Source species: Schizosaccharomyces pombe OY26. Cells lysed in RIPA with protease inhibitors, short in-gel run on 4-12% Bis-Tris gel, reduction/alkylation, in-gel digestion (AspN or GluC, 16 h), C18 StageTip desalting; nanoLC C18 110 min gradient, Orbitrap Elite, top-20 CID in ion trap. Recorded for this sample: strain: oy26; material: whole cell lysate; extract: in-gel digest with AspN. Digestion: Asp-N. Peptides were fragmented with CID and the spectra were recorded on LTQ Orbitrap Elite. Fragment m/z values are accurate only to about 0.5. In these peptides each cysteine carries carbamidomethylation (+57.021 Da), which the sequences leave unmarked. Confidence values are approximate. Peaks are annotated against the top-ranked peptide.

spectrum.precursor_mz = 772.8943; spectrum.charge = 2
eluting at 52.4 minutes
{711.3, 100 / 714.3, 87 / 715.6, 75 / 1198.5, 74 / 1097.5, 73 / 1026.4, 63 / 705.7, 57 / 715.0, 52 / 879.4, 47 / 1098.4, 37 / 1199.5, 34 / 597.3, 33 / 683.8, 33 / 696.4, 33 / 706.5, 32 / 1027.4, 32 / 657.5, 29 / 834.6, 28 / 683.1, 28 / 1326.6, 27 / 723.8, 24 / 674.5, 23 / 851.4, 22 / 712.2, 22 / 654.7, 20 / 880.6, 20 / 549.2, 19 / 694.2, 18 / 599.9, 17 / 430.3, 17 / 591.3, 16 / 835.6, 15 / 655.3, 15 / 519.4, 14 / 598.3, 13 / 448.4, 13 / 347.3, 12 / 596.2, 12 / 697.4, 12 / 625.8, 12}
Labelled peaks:
347.3	y3 +KTV
448.4	y4 +T
519.4	y5 +A
834.6	y8 +PAF
715.6	y13++
597.3	b5
711.3	b6 +N
879.4	b8 +PA
1026.4	b9 +F
1097.5	b10 +A
549.2	b10++
1198.5	b11 +T
599.9	b11++
1326.6	b12 +K
714.3	b13++ +T
430.3	y4-H2O
694.2	b6-NH3
851.4	a8
598.3	b5 isotope
712.2	b6 isotope
835.6	y8 isotope
880.6	b8 isotope
1027.4	b9 isotope
1098.4	b10 isotope
1199.5	b11 isotope
What it could be:
1. DRNPNNPAFATKTV, high
Elemental formula: C66H105N21O22 | Monoisotopic mass: 1543.7743 Da | Mass error: -0.2 ppm | Intensity explained: 70% | Backbone bonds with an ion: 9 of 13 | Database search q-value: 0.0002 | Species: Schizosaccharomyces pombe | Order not fixed by the main ion series: R2-N5, P7-A8